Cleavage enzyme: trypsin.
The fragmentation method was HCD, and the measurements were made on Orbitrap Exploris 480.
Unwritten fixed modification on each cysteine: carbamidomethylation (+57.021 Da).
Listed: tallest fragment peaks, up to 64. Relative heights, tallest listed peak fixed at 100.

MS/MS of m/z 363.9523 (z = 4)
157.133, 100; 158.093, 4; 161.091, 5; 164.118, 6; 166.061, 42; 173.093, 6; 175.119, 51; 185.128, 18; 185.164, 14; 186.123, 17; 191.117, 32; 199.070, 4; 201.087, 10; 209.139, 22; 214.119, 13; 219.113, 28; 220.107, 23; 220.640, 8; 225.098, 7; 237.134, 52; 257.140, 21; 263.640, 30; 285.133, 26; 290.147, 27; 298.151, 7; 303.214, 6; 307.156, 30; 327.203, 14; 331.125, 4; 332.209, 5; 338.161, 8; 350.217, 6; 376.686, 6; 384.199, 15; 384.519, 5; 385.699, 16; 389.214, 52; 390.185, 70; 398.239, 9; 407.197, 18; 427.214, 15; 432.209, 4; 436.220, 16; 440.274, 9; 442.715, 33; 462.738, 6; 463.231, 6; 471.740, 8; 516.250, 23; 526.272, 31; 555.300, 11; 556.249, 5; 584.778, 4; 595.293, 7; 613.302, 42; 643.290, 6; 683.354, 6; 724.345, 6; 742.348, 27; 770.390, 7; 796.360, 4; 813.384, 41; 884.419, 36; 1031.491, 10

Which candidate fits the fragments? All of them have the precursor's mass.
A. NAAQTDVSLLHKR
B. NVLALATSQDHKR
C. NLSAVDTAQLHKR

B = NVLALATSQDHKR.

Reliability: firm
Ions assigned: 158.09 (y1-17) | 175.12 (y1) | 186.12 (a2) | 214.12 (b2) | 220.64 (y3(2+)) | 303.21 (y2) | 327.20 (b3) | 385.70 (y6(2+)) | 398.24 (b4) | 427.21 (y7-18(2+)) | 436.22 (y7(2+)) | 440.27 (y3) | 462.74 (y8-18(2+)) | 463.23 (y8-17(2+)) | 471.74 (y8(2+)) | 555.30 (y4) | 683.35 (y5) | 770.39 (y6)
Looks chimeric with: AIVHFAAESHVDR (4+, m/z 363.69): 185.13 (b2) | 290.15 (y2) | 389.21 (y3) | 526.27 (y4) | 613.30 (y5) | 742.35 (y6) | 813.38 (y7) | 884.42 (y8) | 1031.49 (y9)